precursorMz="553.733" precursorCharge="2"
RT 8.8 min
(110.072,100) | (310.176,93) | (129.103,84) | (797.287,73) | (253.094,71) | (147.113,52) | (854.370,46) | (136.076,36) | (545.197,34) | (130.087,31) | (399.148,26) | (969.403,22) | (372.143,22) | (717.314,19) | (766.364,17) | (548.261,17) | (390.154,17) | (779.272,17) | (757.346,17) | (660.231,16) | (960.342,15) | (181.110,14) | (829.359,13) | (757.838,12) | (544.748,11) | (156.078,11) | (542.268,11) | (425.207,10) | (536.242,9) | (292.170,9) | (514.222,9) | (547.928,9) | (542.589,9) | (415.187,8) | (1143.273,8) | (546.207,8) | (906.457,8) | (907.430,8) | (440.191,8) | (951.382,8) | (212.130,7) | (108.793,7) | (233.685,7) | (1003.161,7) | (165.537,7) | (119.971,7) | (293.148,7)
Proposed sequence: HDHYEDYK - 99%
Elemental formula: C49H63N13O17 | Monoisotopic mass: 1105.4465 Da | Matched intensity: 72% | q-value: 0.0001 | Source protein: DNA polymerase I (polA, A0A1M6FAG6) | Location: 68-75 | Neutral mass: 1105.451 Da
Fragment annotation:
* 110.072 = immonium H
* 129.103 = y1-H2O
* 130.087 = y1-NH3
* 136.076 = immonium Y
* 147.113 = y1
* 253.094 = b2
* 293.148 = y2-NH3
* 310.176 = y2
* 372.143 = b3-H2O
* 390.154 = b3
* 399.148 = b6 2+
* 425.207 = y3
* 536.242 = y4-H2O
* 717.314 = y5
* 779.272 = b6-H2O
* 797.287 = b6
* 854.370 = y6
* 951.382 = y7-H2O
* 960.342 = b7
* 969.403 = y7

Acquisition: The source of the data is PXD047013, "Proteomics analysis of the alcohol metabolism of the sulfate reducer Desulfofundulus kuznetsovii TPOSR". The analysed material came from Desulfofundulus sp. TPOSR. Sample conditions: strain: TPOSR (DSM 110707); genome: GCF_011393055.1; material: cells; treatment: lactate (20 mM) as electron donor; time: mid-exponential phase. The digest was prepared with trypsin. Mass spectrometer: Orbitrap Exploris 480. Fragmentation method: HCD.